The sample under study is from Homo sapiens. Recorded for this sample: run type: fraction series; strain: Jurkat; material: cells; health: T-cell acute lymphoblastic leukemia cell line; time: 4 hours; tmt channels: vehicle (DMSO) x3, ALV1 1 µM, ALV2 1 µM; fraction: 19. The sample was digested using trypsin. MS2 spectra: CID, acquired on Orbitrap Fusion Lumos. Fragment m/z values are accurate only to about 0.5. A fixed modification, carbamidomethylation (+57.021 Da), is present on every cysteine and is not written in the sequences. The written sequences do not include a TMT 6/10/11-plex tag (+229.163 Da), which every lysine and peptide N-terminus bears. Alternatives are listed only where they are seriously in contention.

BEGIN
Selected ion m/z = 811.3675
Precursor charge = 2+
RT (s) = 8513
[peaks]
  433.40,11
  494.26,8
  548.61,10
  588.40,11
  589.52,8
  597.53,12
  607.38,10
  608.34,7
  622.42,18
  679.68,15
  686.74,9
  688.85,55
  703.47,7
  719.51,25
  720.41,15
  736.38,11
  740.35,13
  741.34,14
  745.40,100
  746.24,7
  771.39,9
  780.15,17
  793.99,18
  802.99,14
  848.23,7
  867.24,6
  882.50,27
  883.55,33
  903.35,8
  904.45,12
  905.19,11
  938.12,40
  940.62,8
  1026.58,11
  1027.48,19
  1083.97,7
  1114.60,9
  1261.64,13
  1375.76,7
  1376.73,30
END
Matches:
#1 SAAEMYGSSFDLD - medium
Observed mass: 1620.720 Da
Annotated peaks:
588.40 b4
719.51 b5
720.41 b5+i
740.35 y7
882.50 b6
903.35 y8
1026.58 b8
1375.76 b11